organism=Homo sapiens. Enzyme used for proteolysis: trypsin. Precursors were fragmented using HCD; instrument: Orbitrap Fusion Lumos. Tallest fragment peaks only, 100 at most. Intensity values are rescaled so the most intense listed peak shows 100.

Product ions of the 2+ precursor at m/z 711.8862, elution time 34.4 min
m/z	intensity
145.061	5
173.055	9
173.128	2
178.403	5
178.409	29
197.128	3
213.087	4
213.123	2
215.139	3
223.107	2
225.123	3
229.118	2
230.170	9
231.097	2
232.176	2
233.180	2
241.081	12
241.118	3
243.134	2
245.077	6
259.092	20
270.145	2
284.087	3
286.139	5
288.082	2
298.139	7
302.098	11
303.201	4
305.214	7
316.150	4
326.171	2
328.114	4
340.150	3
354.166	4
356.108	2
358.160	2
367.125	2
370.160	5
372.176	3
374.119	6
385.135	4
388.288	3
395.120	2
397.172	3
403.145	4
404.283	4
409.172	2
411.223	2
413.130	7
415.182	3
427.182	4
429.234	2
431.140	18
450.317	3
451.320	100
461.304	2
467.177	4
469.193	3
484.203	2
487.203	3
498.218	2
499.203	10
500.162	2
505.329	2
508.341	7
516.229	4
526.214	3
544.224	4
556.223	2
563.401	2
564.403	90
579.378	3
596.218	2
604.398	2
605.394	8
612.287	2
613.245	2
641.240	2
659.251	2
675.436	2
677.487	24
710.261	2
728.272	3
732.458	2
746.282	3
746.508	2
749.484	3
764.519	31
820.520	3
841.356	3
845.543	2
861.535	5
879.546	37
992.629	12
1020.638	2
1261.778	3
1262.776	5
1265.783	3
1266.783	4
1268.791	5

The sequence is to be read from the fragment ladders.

Precursor m/z 711.8862 at 2+ works out to 1421.758 Da neutral mass.

Here is the y series, read from the C-terminus and starting from water plus a proton (19.018):
y1 451.320: +432.302 = K(+304.21)
y2 564.403: +113.083 = L/I
y3 677.487: +113.084 = L/I
y4 764.519: +87.032 = S
y5 879.546: +115.027 = D
y6 992.629: +113.083 = L/I
From the end of the y ladder to the whole peptide (MH+): 430.14 = a gap, not read here

b ladder from the N-terminus, baseline proton = 1.007:
b2 173.055: +172.048 = a gap consistent with D + G
b3 302.098: +129.043 = E
b4 431.140: +129.042 = E
b5 544.224: +113.084 = L/I
b6 659.251: +115.027 = D
b7 746.282: +87.031 = S
Last b -> MH+ - H2O (whole peptide): 658.47 = a gap, not read here

From these steps alone: {172.048}EELDSLLK(tmtpro). Each L may be isoleucine.

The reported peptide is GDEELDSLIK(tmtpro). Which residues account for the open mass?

GD accounts for the 172.048 gap (calc. 172.048).
The peptide's calculated mass is 1421.757 Da.

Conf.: secure, 99%
Interpreted peaks: [(451.320, "y1+"), (564.403, "y2+"), (677.487, "y3+"), (764.519, "y4+"), (879.546, "y5+"), (992.629, "y6+"), (173.055, "b2+"), (302.098, "b3+"), (431.140, "b4+"), (544.224, "b5+"), (659.251, "b6+"), (746.282, "b7+"), (746.508, "y4-H2O+"), (861.535, "y5-H2O+"), (284.087, "b3-H2O+"), (413.130, "b4-H2O+"), (526.214, "b5-H2O+"), (641.240, "b6-H2O+"), (728.272, "b7-H2O+"), (841.356, "b8-H2O+"), (145.061, "a2+"), (403.145, "a4+"), (516.229, "a5+"), (215.139, "int(EL-CO)"), (225.123, "int(EL-H2O)"), (229.118, "int(LD)"), (231.097, "int(EE-CO)"), (241.081, "int(EE-H2O)"), (243.134, "int(EL)"), (245.077, "int(DE)"), (259.092, "int(EE)"), (298.139, "int(LDS-H2O)"), (316.150, "int(LDS)"), (340.150, "int(ELD-H2O)"), (354.166, "int(EEL-H2O)"), (356.108, "int(DEE-H2O)"), (358.160, "int(ELD)"), (372.176, "int(EEL)"), (374.119, "int(DEE)"), (429.234, "int(LDSL)"), (487.203, "int(DEEL)"), (305.214, "intact tag")]